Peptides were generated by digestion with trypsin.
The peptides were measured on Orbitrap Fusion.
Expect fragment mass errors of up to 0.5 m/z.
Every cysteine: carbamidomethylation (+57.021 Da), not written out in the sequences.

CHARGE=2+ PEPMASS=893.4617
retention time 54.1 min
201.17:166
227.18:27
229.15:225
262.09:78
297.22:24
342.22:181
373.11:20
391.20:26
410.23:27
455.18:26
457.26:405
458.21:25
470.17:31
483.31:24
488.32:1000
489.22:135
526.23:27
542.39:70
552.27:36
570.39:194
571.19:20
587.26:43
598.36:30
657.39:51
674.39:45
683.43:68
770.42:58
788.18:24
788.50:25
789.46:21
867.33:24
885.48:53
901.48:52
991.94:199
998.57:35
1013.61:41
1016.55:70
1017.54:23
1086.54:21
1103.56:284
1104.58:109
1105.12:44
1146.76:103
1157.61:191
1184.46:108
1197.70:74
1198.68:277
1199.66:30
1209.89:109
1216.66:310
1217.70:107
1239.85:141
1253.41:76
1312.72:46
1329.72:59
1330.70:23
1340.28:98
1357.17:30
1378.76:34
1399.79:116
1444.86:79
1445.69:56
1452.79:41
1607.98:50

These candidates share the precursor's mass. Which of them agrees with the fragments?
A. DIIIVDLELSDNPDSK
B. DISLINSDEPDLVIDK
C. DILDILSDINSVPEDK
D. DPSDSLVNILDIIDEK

Result: C, DILDILSDINSVPEDK. b and y ions that find a matching peak: 5 for A, 6 for B, 22 for C and 1 for D.

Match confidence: very strong
Assignments: 262.09 is y2 | 391.20 is y3 | 488.32 is y4 | 587.26 is y5 | 674.39 is y6 | 788.50 is y7 | 901.48 is y8 | 1016.55 is y9 | 1103.56 is y10 | 1216.66 is y11 | 1329.72 is y12 | 1444.86 is y13 | 229.15 is b2 | 342.22 is b3 | 457.26 is b4 | 570.39 is b5 | 683.43 is b6 | 885.48 is b8 | 373.11 is y3-H2O | 470.17 is y4-H2O | 657.39 is y6-NH3 | 1086.54 is y10-NH3 | 1198.68 is y11-H2O | 1312.72 is y12-NH3 | 1378.76 is b13-NH3 | 201.17 is a2 | 542.39 is a5 | 458.21 is b4 isotope | 489.22 is y4 isotope | 1017.54 is y9 isotope | 1104.58 is y10 isotope | 1217.70 is y11 isotope | 1330.70 is y12 isotope | 1445.69 is y13 isotope